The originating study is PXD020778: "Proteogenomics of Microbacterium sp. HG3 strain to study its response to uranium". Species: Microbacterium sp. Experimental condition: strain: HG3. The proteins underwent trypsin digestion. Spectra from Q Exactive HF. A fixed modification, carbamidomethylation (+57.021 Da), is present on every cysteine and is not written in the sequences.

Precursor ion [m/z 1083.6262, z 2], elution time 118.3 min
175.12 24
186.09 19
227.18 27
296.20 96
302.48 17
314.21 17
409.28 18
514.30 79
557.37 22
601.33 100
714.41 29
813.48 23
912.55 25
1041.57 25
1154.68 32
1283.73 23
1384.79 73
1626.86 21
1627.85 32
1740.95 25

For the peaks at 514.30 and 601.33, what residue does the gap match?
Subtraction gives 87.03, which matches the residue mass of serine (S) (87.03).

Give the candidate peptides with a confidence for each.
VTLLLDQTQLEVVLSPIER
Match confidence: 0.99

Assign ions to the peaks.
175.12: y1, 227.18: int LL, 296.20: b3-H2O, 314.21: b3, 409.28: b4-H2O, 514.30: y4, 601.33: y5, 714.41: y6, 813.48: y7, 912.55: y8, 1154.68: y10, 1626.86: y14

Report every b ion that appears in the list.
b3.